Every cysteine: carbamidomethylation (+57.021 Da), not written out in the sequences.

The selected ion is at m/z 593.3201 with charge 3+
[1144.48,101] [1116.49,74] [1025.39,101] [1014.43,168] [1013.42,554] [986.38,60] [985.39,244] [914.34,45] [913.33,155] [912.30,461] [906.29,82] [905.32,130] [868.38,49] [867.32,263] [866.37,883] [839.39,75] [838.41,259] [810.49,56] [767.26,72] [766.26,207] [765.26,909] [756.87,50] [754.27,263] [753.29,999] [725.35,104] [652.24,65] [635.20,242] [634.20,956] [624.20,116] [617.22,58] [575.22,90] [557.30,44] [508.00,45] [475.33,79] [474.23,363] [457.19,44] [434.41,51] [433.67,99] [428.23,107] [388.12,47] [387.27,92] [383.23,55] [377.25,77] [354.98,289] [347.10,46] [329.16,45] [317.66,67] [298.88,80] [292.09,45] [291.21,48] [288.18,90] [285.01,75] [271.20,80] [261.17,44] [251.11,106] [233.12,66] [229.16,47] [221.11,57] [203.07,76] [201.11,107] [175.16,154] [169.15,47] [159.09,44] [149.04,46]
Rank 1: TGIRPVELFMCSVIR
Estimated confidence: very high
Modified residues: only the fixed ones; Chemical formula: C78H132N22O21S2; Neutral mass: 1776.938 Da
Peak annotations:
mz,ion
159.09,b2
175.16,y1
288.18,y2
317.66,y5^2
377.25,b7^2
383.23,y6^2
387.27,y3
428.23,b4
433.67,b8^2
474.23,y4
475.33,y4+i
617.22,y5-NH3
624.20,b6
634.20,y5
635.20,y5+i
753.29,b7
754.27,b7+i
765.26,y6
766.26,y6+i
810.49,y13^2
866.37,b8
867.32,b8+i
912.30,y7
913.33,y7+i
1013.42,b9
1014.43,b9+i
1025.39,y8
1144.48,b10

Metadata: Species: Plasmodium berghei anka. Sample details: strain: ANKA; extract: anti-HA co-immunoprecipitation. Expect fragment mass errors of up to 0.5 m/z.